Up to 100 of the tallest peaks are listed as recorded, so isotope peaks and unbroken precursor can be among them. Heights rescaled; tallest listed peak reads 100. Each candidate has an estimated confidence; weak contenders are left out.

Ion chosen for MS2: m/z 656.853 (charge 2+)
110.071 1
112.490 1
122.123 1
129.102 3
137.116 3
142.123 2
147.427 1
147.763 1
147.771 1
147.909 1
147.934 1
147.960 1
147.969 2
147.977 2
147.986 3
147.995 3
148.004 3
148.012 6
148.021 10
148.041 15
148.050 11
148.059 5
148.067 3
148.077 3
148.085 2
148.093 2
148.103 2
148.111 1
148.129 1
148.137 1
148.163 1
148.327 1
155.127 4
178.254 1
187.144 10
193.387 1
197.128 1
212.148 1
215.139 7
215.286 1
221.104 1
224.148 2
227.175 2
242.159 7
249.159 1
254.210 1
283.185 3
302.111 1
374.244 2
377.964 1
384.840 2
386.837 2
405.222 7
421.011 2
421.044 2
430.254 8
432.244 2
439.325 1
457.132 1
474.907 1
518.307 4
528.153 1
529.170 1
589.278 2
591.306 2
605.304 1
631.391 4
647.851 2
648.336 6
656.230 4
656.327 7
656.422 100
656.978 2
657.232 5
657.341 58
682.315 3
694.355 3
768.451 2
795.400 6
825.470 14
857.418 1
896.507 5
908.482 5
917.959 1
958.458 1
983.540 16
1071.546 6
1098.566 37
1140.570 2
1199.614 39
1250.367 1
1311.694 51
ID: ITDSAGHILYSK(+8)
How sure: 99%
Theoretical neutral mass: 1311.6914 Da
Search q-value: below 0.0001
Taxon: Homo sapiens
Residues the ladder does not order: none
Peak annotations:
ion	m/z
y1	155.127
y2	242.159
y3	405.222
y4	518.307
y5	631.391
y6	768.451
y7	825.470
y8	896.507
y9	983.540
y10	1098.566
y11	1199.614
b2	215.139
b7	682.315
b8	795.400
b9	908.482
b10	1071.546
y1-H2O	137.116
y2-H2O	224.148
y11-H2O(2+)	591.306
b2-H2O	197.128
b11-H2O	1140.570
a2	187.144
prec-H2O(2+)	647.851
prec-NH3(2+)	648.336
IL internal	227.175
imm(H)	110.071

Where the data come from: The sample under study is from Homo sapiens. Experimental condition: strain: Jurkat T cells with heavy-labelled Raji B cells; material: PD-1-OST affinity-purified complexes from cell lysate; extract: Strep-Tactin affinity purification. Proteolysis: trypsin. Source instrument: Orbitrap Fusion Lumos. Processing: isotope clusters collapsed and converted to charge 1; other peaks left as measured.